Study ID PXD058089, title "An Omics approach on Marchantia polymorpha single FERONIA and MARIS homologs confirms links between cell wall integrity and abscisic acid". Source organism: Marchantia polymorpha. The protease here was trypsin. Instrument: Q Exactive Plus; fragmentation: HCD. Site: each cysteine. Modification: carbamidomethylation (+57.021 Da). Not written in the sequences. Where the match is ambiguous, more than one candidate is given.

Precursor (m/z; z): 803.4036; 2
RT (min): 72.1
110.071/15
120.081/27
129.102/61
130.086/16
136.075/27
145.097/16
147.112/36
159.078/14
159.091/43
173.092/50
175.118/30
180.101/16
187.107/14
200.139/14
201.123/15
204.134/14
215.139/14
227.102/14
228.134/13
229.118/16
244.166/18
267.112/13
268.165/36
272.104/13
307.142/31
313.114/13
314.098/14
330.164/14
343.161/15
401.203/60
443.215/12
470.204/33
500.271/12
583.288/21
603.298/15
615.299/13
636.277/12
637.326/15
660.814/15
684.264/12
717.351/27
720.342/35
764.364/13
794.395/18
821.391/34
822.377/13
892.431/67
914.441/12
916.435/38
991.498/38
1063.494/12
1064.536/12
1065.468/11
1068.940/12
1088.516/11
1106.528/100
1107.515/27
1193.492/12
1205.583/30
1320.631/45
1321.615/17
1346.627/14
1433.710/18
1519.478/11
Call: ATLDVDVATHIYCK
Confidence: 99%
Other candidates: none in contention
Modified residues: only the fixed ones; Theoretical neutral mass: 1604.7868 Da; Share of listed intensity explained: 64%; Measured neutral mass: 1604.793 Da; Order not fixed by the main ion series: A1-T2
Ion assignments:
110.071/15 (immonium H)
120.081/27 (unassigned)
129.102/61 (y1-H2O)
130.086/16 (y1-NH3)
136.075/27 (immonium Y)
145.097/16 (a2)
147.112/36 (y1)
159.078/14 (unassigned)
159.091/43 (unassigned)
173.092/50 (b2)
175.118/30 (unassigned)
180.101/16 (unassigned)
187.107/14 (unassigned)
200.139/14 (unassigned)
201.123/15 (internal LD-CO)
204.134/14 (unassigned)
215.139/14 (internal TL)
227.102/14 (unassigned)
228.134/13 (unassigned)
229.118/16 (internal LD)
244.166/18 (unassigned)
267.112/13 (unassigned)
268.165/36 (b3-H2O)
272.104/13 (unassigned)
307.142/31 (y2)
313.114/13 (unassigned)
314.098/14 (unassigned)
330.164/14 (internal TLD)
343.161/15 (unassigned)
401.203/60 (b4)
443.215/12 (internal LDVD)
470.204/33 (y3)
500.271/12 (b5)
583.288/21 (y4)
603.298/15 (y10(2+))
615.299/13 (b6)
636.277/12 (unassigned)
637.326/15 (unassigned)
660.814/15 (y11(2+))
684.264/12 (unassigned)
717.351/27 (y12(2+))
720.342/35 (y5)
764.364/13 (unassigned)
794.395/18 (parent-H2O(2+))
821.391/34 (y6)
822.377/13 (unassigned)
892.431/67 (y7)
914.441/12 (unassigned)
916.435/38 (unassigned)
991.498/38 (y8)
1063.494/12 (unassigned)
1064.536/12 (unassigned)
1065.468/11 (unassigned)
1068.940/12 (unassigned)
1088.516/11 (y9-H2O)
1106.528/100 (y9)
1107.515/27 (unassigned)
1193.492/12 (unassigned)
1205.583/30 (y10)
1320.631/45 (y11)
1321.615/17 (unassigned)
1346.627/14 (unassigned)
1433.710/18 (y12)
1519.478/11 (unassigned)